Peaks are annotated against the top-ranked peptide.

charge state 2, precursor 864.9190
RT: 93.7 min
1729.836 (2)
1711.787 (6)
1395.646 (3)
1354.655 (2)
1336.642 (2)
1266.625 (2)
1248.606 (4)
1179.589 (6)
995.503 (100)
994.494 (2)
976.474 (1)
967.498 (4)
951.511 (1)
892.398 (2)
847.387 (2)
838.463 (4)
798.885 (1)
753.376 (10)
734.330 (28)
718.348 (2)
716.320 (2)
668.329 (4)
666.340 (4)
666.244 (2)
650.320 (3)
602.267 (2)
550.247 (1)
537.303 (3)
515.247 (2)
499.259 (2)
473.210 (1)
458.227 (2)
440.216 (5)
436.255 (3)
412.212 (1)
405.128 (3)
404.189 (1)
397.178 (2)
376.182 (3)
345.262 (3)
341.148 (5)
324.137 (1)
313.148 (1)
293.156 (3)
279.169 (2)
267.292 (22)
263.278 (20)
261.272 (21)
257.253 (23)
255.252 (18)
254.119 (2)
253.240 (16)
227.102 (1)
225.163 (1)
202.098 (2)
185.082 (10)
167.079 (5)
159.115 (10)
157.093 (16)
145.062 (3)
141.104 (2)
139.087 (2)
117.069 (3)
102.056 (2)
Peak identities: b6 at 995.503 | y8 at 734.330 | b4 at 753.376 | b8 at 1179.589 | b3 at 666.340 | b9-H2O at 1248.606 | b2 at 537.303 | b1 at 436.255 | y4 at 376.182 | PSSSVG internal at 515.247 | PSSSV internal at 458.227 | immonium E at 102.056 | y8-H2O at 716.320 | b9 at 1266.625 | y6 at 550.247
Possible sequences:
1) (+304.21)-MTESLEPSSSVGSN: 99%
Modified residues: a TMTpro tag on the N-terminus
Elemental formula: C64[13C]7H118N16[15N]2O29S
Theoretical neutral mass: 1727.8208 Da
Error: +1.5 ppm
Matched intensity: 40%
Observed mass: 1727.823 Da
Order not fixed by the main ion series: L5-E6, P7-S8, V11-N14

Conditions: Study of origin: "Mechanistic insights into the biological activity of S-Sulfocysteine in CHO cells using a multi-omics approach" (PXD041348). The sample was obtained from Cricetulus griseus. Sample conditions: run type: fraction series; strain: CHO-K1 GS; material: cells; extract: tryptic peptides, high pH reversed-phase fraction; fraction: fraction 1. Proteins were subjected to digestion with trypsin. The data come from timsTOF Pro.